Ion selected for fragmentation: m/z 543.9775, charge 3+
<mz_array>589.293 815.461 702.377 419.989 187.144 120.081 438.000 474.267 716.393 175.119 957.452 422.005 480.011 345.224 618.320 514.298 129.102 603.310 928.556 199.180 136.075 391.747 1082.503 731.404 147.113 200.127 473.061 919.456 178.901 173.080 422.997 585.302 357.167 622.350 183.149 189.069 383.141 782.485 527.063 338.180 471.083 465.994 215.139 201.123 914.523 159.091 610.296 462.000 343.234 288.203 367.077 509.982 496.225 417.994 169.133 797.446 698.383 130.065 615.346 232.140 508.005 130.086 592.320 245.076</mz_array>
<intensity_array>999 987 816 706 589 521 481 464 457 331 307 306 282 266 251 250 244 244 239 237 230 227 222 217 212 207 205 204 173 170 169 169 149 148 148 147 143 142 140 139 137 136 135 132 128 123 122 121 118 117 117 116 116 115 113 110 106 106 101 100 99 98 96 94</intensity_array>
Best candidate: KATSQSLVILDELGR
Confidence: high, 99%
Chemical formula: C70H124N20O24 | Taxon: Homo sapiens | Neutral mass: 1628.911 Da
Peak assignments:
y_1: 175.119
y_2: 232.140
y_3: 345.224
y_4: 474.267
b_6-H2O: 585.302
y_5: 589.293
b_6: 603.310
b_7-H2O: 698.383
y_6: 702.377
b_7: 716.393
b_8-H2O: 797.446
b_8: 815.461
y_8: 914.523

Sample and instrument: The sample derives from Homo sapiens. Sample details: strain: SNU175. The protease here was trypsin. Precursor fragmentation: HCD.